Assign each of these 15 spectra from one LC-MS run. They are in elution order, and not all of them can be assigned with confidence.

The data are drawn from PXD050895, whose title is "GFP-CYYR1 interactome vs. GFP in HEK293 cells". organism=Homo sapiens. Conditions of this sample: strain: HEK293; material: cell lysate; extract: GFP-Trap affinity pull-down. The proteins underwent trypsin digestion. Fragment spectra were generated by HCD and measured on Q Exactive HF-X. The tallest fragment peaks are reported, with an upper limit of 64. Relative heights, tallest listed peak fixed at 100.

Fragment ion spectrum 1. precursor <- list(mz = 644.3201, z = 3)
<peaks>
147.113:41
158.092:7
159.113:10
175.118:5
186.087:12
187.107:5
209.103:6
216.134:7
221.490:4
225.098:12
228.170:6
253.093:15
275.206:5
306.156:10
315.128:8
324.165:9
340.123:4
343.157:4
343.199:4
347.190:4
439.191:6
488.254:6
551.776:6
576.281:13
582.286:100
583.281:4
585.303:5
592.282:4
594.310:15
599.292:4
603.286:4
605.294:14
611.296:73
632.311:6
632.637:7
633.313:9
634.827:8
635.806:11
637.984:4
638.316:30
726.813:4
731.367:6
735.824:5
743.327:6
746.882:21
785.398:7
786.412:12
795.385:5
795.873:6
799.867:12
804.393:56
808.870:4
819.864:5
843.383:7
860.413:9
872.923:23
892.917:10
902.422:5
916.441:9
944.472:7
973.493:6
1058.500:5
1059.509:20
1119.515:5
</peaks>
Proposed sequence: VSHDNLTVERDESSSKK
Reliability: highly likely
Close rivals: -
PTMs: none; Explained intensity: 59%; Bond coverage: 7 of 16; Residues the ladder does not order: N5-L6, T7-S15
Interpreted peaks: 147.11 (y_1), 275.21 (y_2), 633.31 (y_11^2), 746.88 (y_13^2), 804.39 (y_14^2), 872.92 (y_15^2), 582.29 (y_15^3), 916.44 (y_16^2), 611.30 (y_16^3), 187.11 (b_2), 324.17 (b_3), 439.19 (b_4), 892.92 (b_16^2), 216.13 (y_4-18^2), 795.39 (y_14-18^2), 795.87 (y_14-17^2), 306.16 (b_3-18), 819.86 (b_15-18^2), 159.11 (a_2), 638.32 (precursor-18^3), 340.12 (int(SHD)), 343.16 (int(DNL))

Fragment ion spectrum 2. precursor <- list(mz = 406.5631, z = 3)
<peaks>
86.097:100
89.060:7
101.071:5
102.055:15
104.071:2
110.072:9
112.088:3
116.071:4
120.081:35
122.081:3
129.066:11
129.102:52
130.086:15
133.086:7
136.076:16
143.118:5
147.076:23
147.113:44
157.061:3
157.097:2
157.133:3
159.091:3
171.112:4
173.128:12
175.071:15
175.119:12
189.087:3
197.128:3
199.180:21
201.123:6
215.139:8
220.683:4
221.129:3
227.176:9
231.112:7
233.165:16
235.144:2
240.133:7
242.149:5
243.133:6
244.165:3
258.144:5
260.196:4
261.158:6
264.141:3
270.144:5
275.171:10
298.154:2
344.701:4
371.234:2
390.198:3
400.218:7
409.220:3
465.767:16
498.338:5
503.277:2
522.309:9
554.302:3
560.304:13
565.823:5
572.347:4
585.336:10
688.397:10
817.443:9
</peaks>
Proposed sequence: SSLLEKGLDGAK
Reliability: almost certain
Close rivals: -
PTMs: none; Explained intensity: 68%; Bond coverage: 10 of 11; Residues the ladder does not order: G10-A11
Interpreted peaks: 147.11 (y_1), 275.17 (y_3), 390.20 (y_4), 503.28 (y_5), 560.30 (y_6), 688.40 (y_7), 344.70 (y_7^2), 817.44 (y_8), 409.22 (y_8^2), 465.77 (y_9^2), 522.31 (y_10^2), 565.82 (y_11^2), 175.07 (b_2), 129.10 (y_1-18), 130.09 (y_1-17), 201.12 (y_2-17), 258.14 (y_3-17), 400.22 (y_8-18^2), 157.06 (b_2-18), 270.14 (b_3-18), 147.08 (a_2), 101.07 (int(GA-28)), 129.07 (int(GA)), 143.12 (int(GL-28)), 171.11 (int(GL)), 199.18 (int(LL-28)), 215.14 (int(LE-28)), 227.18 (int(LL)), 243.13 (int(LE)), 86.10 (immonium L/I), 102.06 (immonium E)

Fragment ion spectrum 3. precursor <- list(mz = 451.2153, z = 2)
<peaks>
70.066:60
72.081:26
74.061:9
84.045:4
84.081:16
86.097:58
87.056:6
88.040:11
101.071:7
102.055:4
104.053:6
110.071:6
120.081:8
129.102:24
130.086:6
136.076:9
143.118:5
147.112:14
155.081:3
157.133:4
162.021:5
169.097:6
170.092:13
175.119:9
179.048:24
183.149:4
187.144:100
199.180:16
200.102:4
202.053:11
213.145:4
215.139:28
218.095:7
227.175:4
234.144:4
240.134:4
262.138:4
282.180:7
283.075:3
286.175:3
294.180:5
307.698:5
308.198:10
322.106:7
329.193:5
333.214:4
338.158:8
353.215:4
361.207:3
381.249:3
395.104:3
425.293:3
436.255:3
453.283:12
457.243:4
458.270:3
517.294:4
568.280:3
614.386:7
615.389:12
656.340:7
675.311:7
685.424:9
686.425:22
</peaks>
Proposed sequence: NMAQYFK
Reliability: highly likely
Close rivals: -
PTMs: none; Explained intensity: 18%; Bond coverage: 4 of 6; Residues the ladder does not order: N1-M2, A3-Q4
Interpreted peaks: 147.11 (y_1), 294.18 (y_2), 457.24 (y_3), 656.34 (y_5), 129.10 (y_1-18), 130.09 (y_1-17), 568.28 (y_4-17), 87.06 (a_1), 218.10 (a_2), 84.05 (immonium Q-17), 84.08 (immonium K-17), 101.07 (immonium Q), 104.05 (immonium M), 120.08 (immonium F), 136.08 (immonium Y)
Likely co-fragmented peptide: TIAPALVSK [z=2] - 215.14 (b_2), 234.14 (y_2), 286.18 (b_3), 333.21 (y_3), 614.39 (y_6), 685.42 (y_7)

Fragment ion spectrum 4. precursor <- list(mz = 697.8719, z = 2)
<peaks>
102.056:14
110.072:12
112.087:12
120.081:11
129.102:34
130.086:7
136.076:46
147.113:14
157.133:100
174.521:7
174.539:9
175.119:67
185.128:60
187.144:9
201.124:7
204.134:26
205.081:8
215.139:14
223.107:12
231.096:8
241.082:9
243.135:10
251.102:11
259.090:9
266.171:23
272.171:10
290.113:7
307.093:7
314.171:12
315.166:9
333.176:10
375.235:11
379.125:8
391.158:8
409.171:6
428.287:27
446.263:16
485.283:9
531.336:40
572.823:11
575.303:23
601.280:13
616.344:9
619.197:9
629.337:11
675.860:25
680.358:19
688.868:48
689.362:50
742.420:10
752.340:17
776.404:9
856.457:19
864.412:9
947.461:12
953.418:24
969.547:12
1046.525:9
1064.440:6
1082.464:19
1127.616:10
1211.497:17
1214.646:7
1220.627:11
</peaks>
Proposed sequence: YSGTLNLDRVTR
Reliability: almost certain
Close rivals: -
PTMs: none; Explained intensity: 38%; Bond coverage: 6 of 11; Residues the ladder does not order: G3-T4, L5-D8, V10-T11
Interpreted peaks: 175.12 (y_1), 375.24 (y_3), 531.34 (y_4), 572.82 (y_10^2), 616.34 (y_11^2), 251.10 (b_2), 409.17 (b_4), 864.41 (b_8), 1220.63 (b_11), 629.34 (y_5-17), 742.42 (y_6-17), 856.46 (y_7-17), 969.55 (y_8-17), 1127.62 (y_10-17), 1214.65 (y_11-17), 290.11 (b_3-18), 391.16 (b_4-18), 223.11 (a_2), 688.87 (precursor-18^2), 689.36 (precursor-17^2), 112.09 (immonium R-17), 136.08 (immonium Y)

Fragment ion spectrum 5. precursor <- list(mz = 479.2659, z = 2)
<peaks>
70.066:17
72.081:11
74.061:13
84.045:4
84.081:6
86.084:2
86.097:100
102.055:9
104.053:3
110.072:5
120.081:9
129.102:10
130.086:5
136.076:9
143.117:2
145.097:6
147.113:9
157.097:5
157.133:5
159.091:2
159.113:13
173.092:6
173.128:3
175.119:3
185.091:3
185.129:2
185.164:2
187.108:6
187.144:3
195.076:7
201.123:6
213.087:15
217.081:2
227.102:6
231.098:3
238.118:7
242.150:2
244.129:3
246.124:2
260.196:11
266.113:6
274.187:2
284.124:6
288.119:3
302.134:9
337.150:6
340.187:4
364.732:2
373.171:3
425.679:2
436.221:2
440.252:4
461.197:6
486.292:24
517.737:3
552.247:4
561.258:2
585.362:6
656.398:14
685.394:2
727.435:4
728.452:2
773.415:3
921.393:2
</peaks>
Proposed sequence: [+42.0106]-STAAVPELK
Reliability: almost certain
Close rivals: -
PTMs: acetylation on the N-terminus; Explained intensity: 67%; Bond coverage: 6 of 8; Residues the ladder does not order: S1-T2, P6-E7
Interpreted peaks: 147.11 (y_1), 260.20 (y_2), 486.29 (y_4), 585.36 (y_5), 656.40 (y_6), 727.44 (y_7), 231.10 (b_2), 302.13 (b_3), 373.17 (b_4), 129.10 (y_1-18), 130.09 (y_1-17), 213.09 (b_2-18), 284.12 (b_3-18), 102.06 (a_1), 145.10 (int(TA-28)), 173.09 (int(TA)), 227.10 (int(PE)), 242.15 (int(AAV)), 244.13 (int(TAA)), 340.19 (int(PEL)), 70.07 (immonium P), 72.08 (immonium V), 74.06 (immonium T), 84.05 (immonium E-18), 84.08 (immonium K-17), 86.10 (immonium L/I)

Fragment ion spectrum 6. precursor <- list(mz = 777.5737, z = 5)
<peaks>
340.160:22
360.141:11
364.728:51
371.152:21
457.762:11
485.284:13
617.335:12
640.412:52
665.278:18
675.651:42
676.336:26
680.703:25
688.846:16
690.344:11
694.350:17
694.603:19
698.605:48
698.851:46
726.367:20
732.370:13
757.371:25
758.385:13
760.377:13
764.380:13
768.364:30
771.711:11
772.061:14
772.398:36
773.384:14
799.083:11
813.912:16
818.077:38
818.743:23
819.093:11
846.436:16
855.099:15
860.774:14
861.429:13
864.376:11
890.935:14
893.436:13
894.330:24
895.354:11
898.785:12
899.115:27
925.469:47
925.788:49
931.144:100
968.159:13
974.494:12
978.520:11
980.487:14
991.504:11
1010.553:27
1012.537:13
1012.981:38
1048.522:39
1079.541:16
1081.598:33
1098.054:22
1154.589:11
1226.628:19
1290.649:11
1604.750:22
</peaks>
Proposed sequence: NDPMMSFAAQPNQGSLVNQNLLHHQHQTQGALGGSR
Reliability: highly likely
Close rivals: -
PTMs: none; Explained intensity: 33%; Bond coverage: 15 of 35; Residues the ladder does not order: N1-Q10, Q19-L21, H24-H26, T28-Q29, G30-R36
Interpreted peaks: 617.34 (y_7), 846.44 (y_9), 974.49 (y_10), 688.85 (y_13^2), 757.37 (y_14^2), 813.91 (y_15^2), 991.50 (y_18^2), 1048.52 (y_19^2), 1098.05 (y_20^2), 732.37 (y_20^3), 1154.59 (y_21^2), 799.08 (y_22^3), 1226.63 (y_23^2), 818.08 (y_23^3), 1290.65 (y_24^2), 860.77 (y_24^3), 898.79 (y_25^3), 931.14 (y_26^3), 340.16 (int(QPN)), 360.14 (int(PMM)), 665.28 (int(PMMSFA)), 899.12 (y_25^3+i)

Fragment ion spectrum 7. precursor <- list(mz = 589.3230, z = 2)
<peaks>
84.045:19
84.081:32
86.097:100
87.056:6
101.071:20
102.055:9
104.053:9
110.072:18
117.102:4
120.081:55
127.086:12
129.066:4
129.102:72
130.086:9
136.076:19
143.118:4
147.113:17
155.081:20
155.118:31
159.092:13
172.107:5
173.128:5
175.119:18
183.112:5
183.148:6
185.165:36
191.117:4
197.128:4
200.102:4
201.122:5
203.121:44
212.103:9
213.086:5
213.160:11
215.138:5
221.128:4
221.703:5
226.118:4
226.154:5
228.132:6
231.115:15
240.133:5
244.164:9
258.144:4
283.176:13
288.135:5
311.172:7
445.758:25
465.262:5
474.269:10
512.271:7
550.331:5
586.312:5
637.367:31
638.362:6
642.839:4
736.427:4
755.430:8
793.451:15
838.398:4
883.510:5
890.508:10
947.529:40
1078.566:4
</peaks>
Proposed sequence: VMGPGVSYLVR
Reliability: almost certain
Close rivals: -
PTMs: none; Explained intensity: 41%; Bond coverage: 8 of 10; Residues the ladder does not order: Y8-V10
Interpreted peaks: 175.12 (y_1), 550.33 (y_4), 637.37 (y_5), 736.43 (y_6), 793.45 (y_7), 890.51 (y_8), 445.76 (y_8^2), 947.53 (y_9), 474.27 (y_9^2), 1078.57 (y_10), 231.12 (b_2), 288.14 (b_3), 465.26 (y_9-18^2), 203.12 (a_2), 212.10 (int(GPG)), 311.17 (int(GPGV)), 86.10 (immonium L/I), 104.05 (immonium M), 136.08 (immonium Y)

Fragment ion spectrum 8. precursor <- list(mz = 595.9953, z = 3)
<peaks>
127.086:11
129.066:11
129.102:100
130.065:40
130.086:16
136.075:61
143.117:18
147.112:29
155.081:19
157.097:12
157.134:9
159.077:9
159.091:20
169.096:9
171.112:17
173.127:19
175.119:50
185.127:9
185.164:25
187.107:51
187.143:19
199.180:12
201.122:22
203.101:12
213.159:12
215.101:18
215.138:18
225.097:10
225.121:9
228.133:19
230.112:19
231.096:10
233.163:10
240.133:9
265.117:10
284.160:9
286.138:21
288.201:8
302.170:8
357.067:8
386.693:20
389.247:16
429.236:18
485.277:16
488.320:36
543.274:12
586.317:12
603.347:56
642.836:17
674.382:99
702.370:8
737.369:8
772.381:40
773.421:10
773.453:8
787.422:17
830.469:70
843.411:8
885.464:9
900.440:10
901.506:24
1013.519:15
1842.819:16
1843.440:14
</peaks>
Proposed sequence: TQKEIGDIAGVADVTIR
Reliability: almost certain
Close rivals: -
PTMs: none; Explained intensity: 39%; Bond coverage: 11 of 16; Residues the ladder does not order: T1-Q2, K3-D7
Interpreted peaks: 175.12 (y_1), 288.20 (y_2), 389.25 (y_3), 488.32 (y_4), 603.35 (y_5), 674.38 (y_6), 773.45 (y_7), 830.47 (y_8), 901.51 (y_9), 230.11 (b_2), 772.38 (b_7), 386.69 (b_7^2), 885.46 (b_8), 1013.52 (b_10), 586.32 (y_5-17), 228.13 (int(AGV)), 286.14 (int(IGD))

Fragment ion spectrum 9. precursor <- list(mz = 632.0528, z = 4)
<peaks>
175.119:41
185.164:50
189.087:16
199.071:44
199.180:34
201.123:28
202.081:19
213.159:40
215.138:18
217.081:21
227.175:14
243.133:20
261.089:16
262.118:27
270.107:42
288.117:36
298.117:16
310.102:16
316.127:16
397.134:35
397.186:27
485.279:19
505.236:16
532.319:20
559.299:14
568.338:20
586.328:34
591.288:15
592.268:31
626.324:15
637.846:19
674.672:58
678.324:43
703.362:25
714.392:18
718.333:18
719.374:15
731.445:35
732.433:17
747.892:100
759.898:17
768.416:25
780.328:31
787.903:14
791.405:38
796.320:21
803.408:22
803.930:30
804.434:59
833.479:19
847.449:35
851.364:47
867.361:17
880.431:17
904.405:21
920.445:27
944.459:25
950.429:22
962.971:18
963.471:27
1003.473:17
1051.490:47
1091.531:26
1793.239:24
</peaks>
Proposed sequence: ESESAPGDFSLSVKFGNDVQHFK
Reliability: highly likely
Close rivals: -
PTMs: none; Explained intensity: 18%; Bond coverage: 9 of 22; Residues the ladder does not order: E1-S2, E3-A5, G7-F9, S12-K14, G16-V19, Q20-K23
Interpreted peaks: 559.30 (y_4), 944.46 (y_8), 1091.53 (y_9), 703.36 (y_12^2), 759.90 (y_13^2), 803.41 (y_14^2), 962.97 (y_17^2), 674.67 (y_18^3), 217.08 (b_2), 199.07 (b_2-18), 189.09 (a_2), 963.47 (y_17^2+i)

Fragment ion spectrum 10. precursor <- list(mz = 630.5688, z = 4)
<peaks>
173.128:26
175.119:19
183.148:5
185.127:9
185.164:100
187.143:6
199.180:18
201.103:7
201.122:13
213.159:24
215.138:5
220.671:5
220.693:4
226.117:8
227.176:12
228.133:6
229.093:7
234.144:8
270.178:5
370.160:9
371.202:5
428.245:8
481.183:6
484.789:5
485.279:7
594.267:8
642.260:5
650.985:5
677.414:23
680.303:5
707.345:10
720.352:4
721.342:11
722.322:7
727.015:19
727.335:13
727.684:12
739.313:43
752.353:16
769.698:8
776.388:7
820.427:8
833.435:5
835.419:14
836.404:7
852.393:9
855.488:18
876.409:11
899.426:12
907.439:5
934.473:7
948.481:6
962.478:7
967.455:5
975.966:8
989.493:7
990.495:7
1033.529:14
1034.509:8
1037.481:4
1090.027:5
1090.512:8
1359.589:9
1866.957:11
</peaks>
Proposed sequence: SIEDSIKSETHGSLEEAM[+15.9949]LTVVK
Reliability: highly likely
Close rivals: -
PTMs: oxidation on M18; Explained intensity: 10%; Bond coverage: 6 of 22; Residues the ladder does not order: S1-I2, E3-E9, H11-A17, M18-L19, V21-K23
Interpreted peaks: 173.13 (y_3^2), 201.12 (b_2), 989.49 (b_9), 1090.51 (b_10), 907.44 (b_17^2), 1037.48 (b_19^2), 215.14 (y_4-17^2), 990.50 (b_9+i)

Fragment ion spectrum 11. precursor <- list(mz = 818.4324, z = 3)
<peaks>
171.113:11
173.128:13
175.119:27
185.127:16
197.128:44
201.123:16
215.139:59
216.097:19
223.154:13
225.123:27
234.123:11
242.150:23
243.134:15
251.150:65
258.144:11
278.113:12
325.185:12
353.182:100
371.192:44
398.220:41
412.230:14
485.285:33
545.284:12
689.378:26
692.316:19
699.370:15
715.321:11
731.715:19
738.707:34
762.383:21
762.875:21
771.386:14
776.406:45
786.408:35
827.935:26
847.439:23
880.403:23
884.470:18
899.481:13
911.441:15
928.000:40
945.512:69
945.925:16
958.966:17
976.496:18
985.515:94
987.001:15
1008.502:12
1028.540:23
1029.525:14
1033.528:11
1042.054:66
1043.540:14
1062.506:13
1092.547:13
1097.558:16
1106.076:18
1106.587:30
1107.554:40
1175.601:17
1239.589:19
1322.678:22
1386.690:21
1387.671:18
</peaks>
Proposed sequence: ELQIDSLLQQEKELSSSLHQK
Reliability: almost certain
Close rivals: -
PTMs: none; Explained intensity: 53%; Bond coverage: 12 of 20; Residues the ladder does not order: E1-L2, Q9-K12, S16-L18, H19-K21
Interpreted peaks: 412.23 (y_3), 699.37 (y_6), 786.41 (y_7), 899.48 (y_8), 1028.54 (y_9), 771.39 (y_13^2), 827.94 (y_14^2), 884.47 (y_15^2), 928.00 (y_16^2), 985.52 (y_17^2), 1042.05 (y_18^2), 1106.08 (y_19^2), 243.13 (b_2), 371.19 (b_3), 258.14 (y_2-17), 762.38 (y_13-18^2), 762.88 (y_13-17^2), 976.50 (y_17-18^2), 1033.53 (y_18-17^2), 1097.56 (y_19-17^2), 225.12 (b_2-18), 353.18 (b_3-18), 215.14 (a_2), 173.13 (int(SL-28)), 201.12 (int(SL)), 223.15 (int(LH-28)), 242.15 (int(LQ)), 251.15 (int(LH)), 1106.59 (y_19^2+i)

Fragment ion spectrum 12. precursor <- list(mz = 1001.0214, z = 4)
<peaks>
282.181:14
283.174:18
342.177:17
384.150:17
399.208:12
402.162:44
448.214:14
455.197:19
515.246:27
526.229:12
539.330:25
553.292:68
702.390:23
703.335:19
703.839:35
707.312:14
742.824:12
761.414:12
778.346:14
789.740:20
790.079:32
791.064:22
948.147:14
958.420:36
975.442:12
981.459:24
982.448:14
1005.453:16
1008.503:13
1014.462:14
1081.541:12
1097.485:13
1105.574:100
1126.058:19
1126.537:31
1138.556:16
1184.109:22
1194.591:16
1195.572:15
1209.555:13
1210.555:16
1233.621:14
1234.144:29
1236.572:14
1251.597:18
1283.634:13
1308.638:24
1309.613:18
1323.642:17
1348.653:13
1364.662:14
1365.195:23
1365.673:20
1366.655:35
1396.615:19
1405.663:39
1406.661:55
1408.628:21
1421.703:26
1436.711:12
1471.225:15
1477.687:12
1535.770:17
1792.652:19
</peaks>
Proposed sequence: HYLHIIENKPLYPVIYDSNGVVLSMPPIINGDHSR
Reliability: about even
Close rivals: -
Interpreted peaks: 399.21 (y_3), 1008.50 (y_9), 1105.57 (y_10), 553.29 (y_10^2), 1323.64 (y_12), 1436.71 (y_13), 1535.77 (y_14), 761.41 (b_12^2), 1184.11 (b_20^2), 789.74 (b_20^3), 1233.62 (b_21^2), 790.08 (b_20^3+i)

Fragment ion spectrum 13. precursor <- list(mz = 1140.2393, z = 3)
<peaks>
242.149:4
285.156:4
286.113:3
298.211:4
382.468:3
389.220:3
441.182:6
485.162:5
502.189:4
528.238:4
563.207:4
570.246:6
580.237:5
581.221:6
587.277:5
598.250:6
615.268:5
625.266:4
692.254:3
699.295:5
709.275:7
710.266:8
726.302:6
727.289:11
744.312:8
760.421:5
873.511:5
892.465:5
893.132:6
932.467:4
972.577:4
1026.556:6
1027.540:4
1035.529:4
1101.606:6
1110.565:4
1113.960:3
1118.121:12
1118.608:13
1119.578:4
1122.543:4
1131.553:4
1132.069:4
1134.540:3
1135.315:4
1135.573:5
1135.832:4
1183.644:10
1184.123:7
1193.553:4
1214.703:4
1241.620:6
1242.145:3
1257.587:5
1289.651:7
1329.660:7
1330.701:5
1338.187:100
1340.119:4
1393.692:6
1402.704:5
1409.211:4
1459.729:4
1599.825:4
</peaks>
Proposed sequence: SENNGLEPPDMPSPILQNEAALEVLQESIKR
Reliability: highly likely
Close rivals: -
PTMs: none; Explained intensity: 55%; Bond coverage: 11 of 30; Residues the ladder does not order: S1-G5, P9-D10, P12-A21, Q26-R31
Interpreted peaks: 760.42 (y_6), 873.51 (y_7), 972.58 (y_8), 1101.61 (y_9), 1214.70 (y_10), 1118.12 (y_20^2), 1183.64 (y_21^2), 1289.65 (y_23^2), 1338.19 (y_24^2), 1402.70 (y_25^2), 502.19 (b_5), 615.27 (b_6), 744.31 (b_7), 1329.66 (y_24-17^2), 1393.69 (y_25-18^2), 485.16 (b_5-17), 598.25 (b_6-17), 726.30 (b_7-18), 727.29 (b_7-17), 587.28 (a_6), 1134.54 (precursor-17^3), 242.15 (int(LQ)), 285.16 (int(NGL)), 286.11 (int(NNG))

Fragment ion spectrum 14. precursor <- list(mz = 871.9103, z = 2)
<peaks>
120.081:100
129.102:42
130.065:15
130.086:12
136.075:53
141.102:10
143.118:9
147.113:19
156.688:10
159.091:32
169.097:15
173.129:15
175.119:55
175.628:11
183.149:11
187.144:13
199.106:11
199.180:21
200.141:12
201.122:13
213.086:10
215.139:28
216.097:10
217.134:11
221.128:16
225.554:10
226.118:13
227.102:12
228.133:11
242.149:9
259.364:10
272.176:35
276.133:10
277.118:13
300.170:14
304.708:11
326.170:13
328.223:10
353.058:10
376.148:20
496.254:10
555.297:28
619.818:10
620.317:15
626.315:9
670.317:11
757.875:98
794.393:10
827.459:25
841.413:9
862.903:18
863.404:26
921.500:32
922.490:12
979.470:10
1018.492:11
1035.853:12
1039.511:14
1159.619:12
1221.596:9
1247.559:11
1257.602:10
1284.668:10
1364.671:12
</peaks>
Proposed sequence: [+42.0106]-ADFEELRNMVSSFR
Reliability: highly likely
Close rivals: -
PTMs: acetylation on the N-terminus; Explained intensity: 35%; Bond coverage: 6 of 13; Residues the ladder does not order: A1-D2, L6-V10, S11-F13
Interpreted peaks: 175.12 (y_1), 496.25 (y_4), 555.30 (y_9^2), 619.82 (y_10^2), 757.88 (y_12^2), 376.15 (b_3), 1247.56 (b_10), 979.47 (y_8-17), 1221.60 (y_10-17), 862.90 (precursor-18^2), 863.40 (precursor-17^2), 120.08 (immonium F), 620.32 (y_10^2+i)

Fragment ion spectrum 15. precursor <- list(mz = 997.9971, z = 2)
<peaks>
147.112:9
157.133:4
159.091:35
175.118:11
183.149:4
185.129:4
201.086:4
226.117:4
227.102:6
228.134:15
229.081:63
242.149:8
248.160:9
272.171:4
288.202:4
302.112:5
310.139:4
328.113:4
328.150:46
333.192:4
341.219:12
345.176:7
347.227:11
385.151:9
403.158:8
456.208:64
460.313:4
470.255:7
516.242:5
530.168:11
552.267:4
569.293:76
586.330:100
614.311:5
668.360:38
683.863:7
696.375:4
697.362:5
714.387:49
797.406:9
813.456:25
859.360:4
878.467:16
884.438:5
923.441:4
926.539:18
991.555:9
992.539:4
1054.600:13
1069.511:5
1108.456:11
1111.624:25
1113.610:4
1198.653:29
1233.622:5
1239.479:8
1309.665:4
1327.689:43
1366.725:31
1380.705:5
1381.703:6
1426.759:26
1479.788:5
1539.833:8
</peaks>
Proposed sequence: ALWDEFNQLGTEMIVTK
Reliability: highly likely
Close rivals: -
PTMs: none; Explained intensity: 12%; Bond coverage: 8 of 16; Residues the ladder does not order: A1-L2, W3-E5, F6-Q8, G10-M13
Interpreted peaks: 147.11 (y_1), 248.16 (y_2), 347.23 (y_3), 460.31 (y_4), 878.47 (y_8), 991.56 (y_9), 1380.71 (y_12), 185.13 (b_2), 859.36 (b_7-17), 157.13 (a_2), 159.09 (immonium W), 1381.70 (y_12+i)